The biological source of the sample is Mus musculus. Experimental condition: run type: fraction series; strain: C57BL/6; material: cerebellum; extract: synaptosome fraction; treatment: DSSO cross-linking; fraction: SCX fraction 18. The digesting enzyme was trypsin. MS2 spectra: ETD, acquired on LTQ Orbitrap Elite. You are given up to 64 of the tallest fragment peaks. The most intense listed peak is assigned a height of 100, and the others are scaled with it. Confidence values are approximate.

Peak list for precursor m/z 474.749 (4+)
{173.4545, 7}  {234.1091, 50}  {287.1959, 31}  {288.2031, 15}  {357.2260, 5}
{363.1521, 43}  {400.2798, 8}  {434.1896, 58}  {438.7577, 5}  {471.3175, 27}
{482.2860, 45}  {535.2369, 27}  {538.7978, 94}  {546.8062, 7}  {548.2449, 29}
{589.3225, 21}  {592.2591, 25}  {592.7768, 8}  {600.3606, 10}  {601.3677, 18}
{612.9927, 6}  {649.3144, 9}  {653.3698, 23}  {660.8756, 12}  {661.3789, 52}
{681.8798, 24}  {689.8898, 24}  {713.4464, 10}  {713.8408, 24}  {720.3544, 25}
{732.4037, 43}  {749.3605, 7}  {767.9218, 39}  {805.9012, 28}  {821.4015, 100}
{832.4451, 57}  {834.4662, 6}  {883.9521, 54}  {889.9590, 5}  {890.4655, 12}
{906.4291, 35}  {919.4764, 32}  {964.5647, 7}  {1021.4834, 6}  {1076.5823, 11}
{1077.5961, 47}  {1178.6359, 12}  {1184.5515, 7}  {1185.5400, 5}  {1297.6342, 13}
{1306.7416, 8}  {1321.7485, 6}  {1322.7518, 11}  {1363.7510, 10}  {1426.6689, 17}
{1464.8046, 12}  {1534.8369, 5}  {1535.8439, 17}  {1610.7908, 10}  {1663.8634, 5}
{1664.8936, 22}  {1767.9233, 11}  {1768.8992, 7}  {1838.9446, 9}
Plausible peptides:
- TDEATGKTEAYLEAIRK (0.99)
Modifications: none; Explained intensity: 76%; Bond coverage: 15 of 16; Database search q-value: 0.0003
What each peak is:
| m/z | ion |
|---|---|
| 821.40 | c8 |
| 538.80 | z9^2+ |
| 434.19 | c4 |
| 832.45 | z15^2+ |
| 883.95 | c16^2+ |
| 234.11 | c2 |
| 1077.60 | z9+H |
| 363.15 | c3 |
| 732.40 | z13^2+ |
| 767.92 | z14^2+ |
| 287.20 | z2 |
| 805.90 | c15^2+ |
| 471.32 | z4 |
| 535.24 | c5 |
| 720.35 | c7 |
| 592.26 | c6 |
| 681.88 | z12^2+ |
| 713.84 | c13^2+ |
| 653.37 | z11^2+ |
| 1664.89 | z15+H |
| 589.32 | z10^2+ |
| 601.37 | z5+H |
| 1426.67 | c13 |
| 1535.84 | z14+H |
| 288.20 | z2+H |
| 1297.63 | c12 |
| 1464.80 | z13+H |
| 1076.58 | z9 |
| 1610.79 | c15 |
| 713.45 | z6 |
| 600.36 | z5 |
| 649.31 | c12^2+ |
| 592.78 | c11^2+ |
| 1306.74 | z11+H |
| 400.28 | z3 |
| 1184.55 | c11 |
| 749.36 | c14^2+ |
| 1321.75 | y11 |
| 1021.48 | c10 |
| 357.23 | z6^2+ |
| 889.96 | z16^2+ |
| 438.76 | z7^2+ |
| 1534.84 | z14 |